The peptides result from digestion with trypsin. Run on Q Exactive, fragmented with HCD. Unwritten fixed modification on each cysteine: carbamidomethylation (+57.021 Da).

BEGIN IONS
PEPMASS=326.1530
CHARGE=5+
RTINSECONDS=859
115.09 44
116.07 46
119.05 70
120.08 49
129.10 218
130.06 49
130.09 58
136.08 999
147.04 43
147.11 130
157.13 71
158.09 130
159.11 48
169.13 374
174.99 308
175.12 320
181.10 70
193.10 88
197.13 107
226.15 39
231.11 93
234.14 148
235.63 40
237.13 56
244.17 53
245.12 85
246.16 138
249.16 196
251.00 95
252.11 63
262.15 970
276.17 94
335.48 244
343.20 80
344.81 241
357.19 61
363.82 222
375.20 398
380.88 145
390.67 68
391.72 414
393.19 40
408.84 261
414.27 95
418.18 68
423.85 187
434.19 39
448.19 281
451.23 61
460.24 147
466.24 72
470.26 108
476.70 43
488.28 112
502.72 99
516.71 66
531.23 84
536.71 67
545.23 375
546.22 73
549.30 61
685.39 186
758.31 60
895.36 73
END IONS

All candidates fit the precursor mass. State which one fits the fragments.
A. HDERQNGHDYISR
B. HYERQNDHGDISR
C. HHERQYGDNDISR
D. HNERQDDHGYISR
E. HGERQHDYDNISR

D, that is, HNERQDDHGYISR. Matched b and y ions: 6 for A, 3 for B, 3 for C, 11 for D and 3 for E.

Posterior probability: 0.99
Matched peaks: imm Y at 136.08, y2 at 262.15, b9++ at 545.23, y1 at 175.12, b7++ at 448.19, b8+++ at 344.81, b9+++ at 363.82, y1-NH3 at 158.09, y2-NH3 at 245.12, b7 at 895.36, b6++ at 390.67, b10+++ at 418.18, b9-NH3++ at 536.71, b8++ at 516.71, b2 at 252.11